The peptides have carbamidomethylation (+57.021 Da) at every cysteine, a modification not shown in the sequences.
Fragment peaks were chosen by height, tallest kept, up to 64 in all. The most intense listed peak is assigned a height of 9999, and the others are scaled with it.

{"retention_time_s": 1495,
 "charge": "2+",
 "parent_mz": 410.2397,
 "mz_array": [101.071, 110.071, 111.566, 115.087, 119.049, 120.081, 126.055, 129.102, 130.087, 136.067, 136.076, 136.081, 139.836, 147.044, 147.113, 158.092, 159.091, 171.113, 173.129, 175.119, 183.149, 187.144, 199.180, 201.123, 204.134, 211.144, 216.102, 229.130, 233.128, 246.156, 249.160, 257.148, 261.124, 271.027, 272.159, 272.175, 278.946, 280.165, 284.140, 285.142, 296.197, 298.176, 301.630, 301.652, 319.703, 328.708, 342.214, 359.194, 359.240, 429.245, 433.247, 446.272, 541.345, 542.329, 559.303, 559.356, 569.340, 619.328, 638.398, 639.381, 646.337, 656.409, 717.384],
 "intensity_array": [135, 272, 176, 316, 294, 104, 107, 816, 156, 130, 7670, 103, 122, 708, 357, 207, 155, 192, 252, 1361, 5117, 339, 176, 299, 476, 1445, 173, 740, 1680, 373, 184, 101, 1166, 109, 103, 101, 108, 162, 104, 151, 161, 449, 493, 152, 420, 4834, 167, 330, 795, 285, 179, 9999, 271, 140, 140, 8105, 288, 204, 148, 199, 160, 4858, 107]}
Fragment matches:
immonium Y	136.076
y1-17	158.092
internal IS-28	173.129
y1	175.119
internal PI-28	183.149
internal IS	201.123
internal PI	211.144
y2-17	229.130
a2	233.128
y2	246.156
b2	261.124
internal SIA	272.159
internal PIS-18	280.165
internal PIS	298.176
y6-18(2+)	319.703
y6(2+)	328.708
y3-17	342.214
y3	359.240
y4-17	429.245
y4	446.272
y5-18	541.345
y5-17	542.329
y5	559.356
y6-18	638.398
y6-17	639.381
y6	656.409
Proposed peptides:
  YPISIAR	firm, 99%
Chemical formula: C38H62N10O10
Calculated mass: 818.4650 Da
Share of listed intensity explained: 86%
Bonds covered: 6 of 6
Residues whose order the peaks leave open: none

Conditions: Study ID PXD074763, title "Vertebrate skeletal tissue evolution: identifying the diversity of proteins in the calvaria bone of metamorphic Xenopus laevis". Species: Xenopus laevis. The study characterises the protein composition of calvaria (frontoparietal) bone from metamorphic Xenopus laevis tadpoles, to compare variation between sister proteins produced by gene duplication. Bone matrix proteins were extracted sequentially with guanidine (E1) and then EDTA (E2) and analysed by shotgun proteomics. Conditions of this sample: material: calvaria bone (frontoparietal); time: stage NF60 (metamorphic tadpole). The proteins had been digested by trypsin. MS instrument: Q Exactive HF-X | fragmentation: HCD.